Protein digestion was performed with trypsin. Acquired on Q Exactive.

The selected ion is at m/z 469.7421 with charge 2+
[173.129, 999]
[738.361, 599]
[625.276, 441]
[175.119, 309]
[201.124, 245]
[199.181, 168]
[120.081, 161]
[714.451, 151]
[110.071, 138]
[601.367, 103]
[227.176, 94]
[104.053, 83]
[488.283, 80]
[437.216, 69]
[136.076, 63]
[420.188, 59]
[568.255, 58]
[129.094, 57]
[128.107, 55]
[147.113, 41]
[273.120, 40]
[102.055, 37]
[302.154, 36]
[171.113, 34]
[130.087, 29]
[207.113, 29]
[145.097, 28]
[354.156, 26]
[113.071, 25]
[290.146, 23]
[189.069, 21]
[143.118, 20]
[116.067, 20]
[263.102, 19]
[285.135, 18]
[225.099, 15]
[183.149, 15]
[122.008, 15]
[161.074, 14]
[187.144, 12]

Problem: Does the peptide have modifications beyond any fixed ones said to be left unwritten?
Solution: No.

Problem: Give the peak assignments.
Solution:
immonium M 104.053
immonium F 120.081
LG-CO internal 143.118
GM-CO internal 161.074
LG internal 171.113
a2+ 173.129
y1+ 175.119
GM internal 189.069
IL-CO internal 199.181
b2+ 201.124
IL internal 227.176
FD internal 263.102
y2-NH3+ 273.120
y2+ 290.146
LGM internal 302.154
y3-NH3+ 420.188
y3+ 437.216
y4+ 568.255
y5+ 625.276
y6+ 738.361

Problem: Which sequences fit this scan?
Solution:
1. SILGMFDR: 0.99

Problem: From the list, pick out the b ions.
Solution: b2.

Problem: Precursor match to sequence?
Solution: Compared with the calculated m/z (469.7418), the error amounts to +0.5 ppm.

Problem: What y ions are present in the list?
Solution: y1, y2, y3, y4, y5 and y6.